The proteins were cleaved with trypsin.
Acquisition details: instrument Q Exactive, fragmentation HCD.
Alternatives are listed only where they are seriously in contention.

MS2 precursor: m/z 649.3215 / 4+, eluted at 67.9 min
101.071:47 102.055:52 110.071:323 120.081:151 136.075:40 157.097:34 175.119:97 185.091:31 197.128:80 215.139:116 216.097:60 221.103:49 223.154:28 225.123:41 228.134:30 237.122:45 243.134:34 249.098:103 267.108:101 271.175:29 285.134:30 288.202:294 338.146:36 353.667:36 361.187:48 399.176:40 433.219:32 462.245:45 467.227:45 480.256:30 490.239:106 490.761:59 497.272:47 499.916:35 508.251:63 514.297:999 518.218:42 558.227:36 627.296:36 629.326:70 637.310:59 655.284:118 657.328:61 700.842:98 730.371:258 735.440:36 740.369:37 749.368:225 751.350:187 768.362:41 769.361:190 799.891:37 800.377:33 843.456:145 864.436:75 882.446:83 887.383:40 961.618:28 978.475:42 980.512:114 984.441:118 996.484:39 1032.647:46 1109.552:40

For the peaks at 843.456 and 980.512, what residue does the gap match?
Between the peaks lies a gap of 137.056, matching histidine (H), for which the residue mass is 137.059.

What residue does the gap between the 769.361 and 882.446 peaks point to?
The gap amounts to 113.085; the matching residue is leucine or isoleucine (L/I) at residue mass 113.084.

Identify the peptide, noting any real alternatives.
ELQHFNINTPSGFEHITDPELR - 99%

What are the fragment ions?
101.071 immonium Q, 102.055 a1, 110.071 immonium H, 120.081 immonium F, 157.097 PS-CO internal, 175.119 y1, 185.091 PS internal, 215.139 a2, 216.097 NT internal, 225.123 b2-H2O, 228.134 NI internal, 243.134 b2, 249.098 EH-H2O internal, 267.108 EH internal, 271.175 y2-NH3, 285.134 HF internal, 288.202 y2, 399.176 HFN internal, 467.227 HITD internal, 480.256 a4, 490.239 b4-H2O, 490.761 y8++, 497.272 y4-NH3, 499.916 y13+++, 508.251 b4, 514.297 y4, 629.326 y5, 637.310 b5-H2O, 655.284 PSGFEH internal, 657.328 y11++, 700.842 y12++, 730.371 y6, 740.369 y13-H2O++, 749.368 y13++, 751.350 b6-H2O, 769.361 b6, 799.891 y14++, 843.456 y7, 864.436 b7-H2O, 882.446 b7, 978.475 b8-H2O, 980.512 y8, 996.484 b8, 1109.552 y9